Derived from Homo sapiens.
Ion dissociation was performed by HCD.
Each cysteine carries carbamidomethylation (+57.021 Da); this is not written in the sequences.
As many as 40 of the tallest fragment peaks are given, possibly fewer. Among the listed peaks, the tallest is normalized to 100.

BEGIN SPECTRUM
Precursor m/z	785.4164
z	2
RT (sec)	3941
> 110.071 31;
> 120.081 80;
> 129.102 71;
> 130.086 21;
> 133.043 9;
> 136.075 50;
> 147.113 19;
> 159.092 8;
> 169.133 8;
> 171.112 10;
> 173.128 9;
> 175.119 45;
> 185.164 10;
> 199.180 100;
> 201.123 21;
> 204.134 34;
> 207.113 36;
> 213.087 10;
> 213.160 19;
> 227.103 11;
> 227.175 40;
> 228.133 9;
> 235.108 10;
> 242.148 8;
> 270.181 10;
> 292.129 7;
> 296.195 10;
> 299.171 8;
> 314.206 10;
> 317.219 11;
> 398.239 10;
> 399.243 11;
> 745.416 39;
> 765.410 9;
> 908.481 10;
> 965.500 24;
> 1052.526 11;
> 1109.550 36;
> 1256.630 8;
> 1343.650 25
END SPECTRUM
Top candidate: IISFGSGYGGNSLLGK, confident
Chemical formula: C71H112N18O22 | Monoisotopic mass: 1568.8199 Da | Share of listed intensity explained: 76% | Residues whose order the peaks leave open: G9-L13
Peaks accounted for:
* 147.113 = y(1)
* 204.134 = y(2)
* 317.219 = y(3)
* 745.416 = y(8)
* 908.481 = y(9)
* 965.500 = y(10)
* 1052.526 = y(11)
* 1109.550 = y(12)
* 1256.630 = y(13)
* 1343.650 = y(14)
* 227.175 = b(2)
* 314.206 = b(3)
* 129.102 = y(1)-H2O
* 130.086 = y(1)-NH3
* 296.195 = b(3)-H2O
* 199.180 = a(2)
* 171.112 = internal LG
* 173.128 = internal IS-CO
* 201.123 = internal IS
* 207.113 = internal SF-CO
* 235.108 = internal SF
* 292.129 = internal SFG
* 120.081 = immonium F
* 136.075 = immonium Y